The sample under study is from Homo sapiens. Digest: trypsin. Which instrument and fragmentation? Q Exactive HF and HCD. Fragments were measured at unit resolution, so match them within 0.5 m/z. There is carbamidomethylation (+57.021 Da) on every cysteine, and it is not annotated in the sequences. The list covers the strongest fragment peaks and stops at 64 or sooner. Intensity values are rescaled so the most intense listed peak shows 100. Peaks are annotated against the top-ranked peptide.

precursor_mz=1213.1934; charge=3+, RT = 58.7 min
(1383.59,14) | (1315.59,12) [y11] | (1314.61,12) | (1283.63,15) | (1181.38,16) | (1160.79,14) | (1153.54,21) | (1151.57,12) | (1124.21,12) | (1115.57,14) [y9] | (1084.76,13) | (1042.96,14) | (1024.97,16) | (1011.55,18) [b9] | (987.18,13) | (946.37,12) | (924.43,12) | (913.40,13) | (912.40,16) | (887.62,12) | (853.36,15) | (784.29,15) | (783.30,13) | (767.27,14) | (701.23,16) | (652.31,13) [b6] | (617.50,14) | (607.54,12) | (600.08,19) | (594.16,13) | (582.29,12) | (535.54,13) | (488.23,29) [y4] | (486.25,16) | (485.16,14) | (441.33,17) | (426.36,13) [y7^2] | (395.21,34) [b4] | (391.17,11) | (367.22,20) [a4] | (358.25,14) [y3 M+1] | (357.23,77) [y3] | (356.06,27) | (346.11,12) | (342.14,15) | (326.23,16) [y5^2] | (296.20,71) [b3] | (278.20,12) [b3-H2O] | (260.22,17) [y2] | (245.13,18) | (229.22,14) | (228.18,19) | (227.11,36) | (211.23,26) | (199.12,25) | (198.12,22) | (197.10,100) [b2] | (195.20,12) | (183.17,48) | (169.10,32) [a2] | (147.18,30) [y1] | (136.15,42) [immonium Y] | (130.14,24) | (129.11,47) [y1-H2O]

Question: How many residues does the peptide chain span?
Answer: Residues: 31.

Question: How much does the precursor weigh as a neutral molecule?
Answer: Multiplying (m/z − 1.00728) by 3 gives a neutral mass of 3636.558 Da.

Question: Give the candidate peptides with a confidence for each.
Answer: VPVVKEDDEPEEEDEEEMGHAETYAEYMPIK (99%)

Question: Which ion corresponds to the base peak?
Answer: The ion observed at m/z 197.10 is b2. It represents the first 2 residues (VP), charge 1+.

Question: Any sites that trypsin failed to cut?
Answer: The chain stayed uncut after K5, which makes 1.

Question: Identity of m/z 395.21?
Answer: m/z 395.21, ion b4, the first 4 residues (VPVV), charge 1+.

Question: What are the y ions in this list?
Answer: y1, y2, y3, y4, y5, y7, y9 and y11.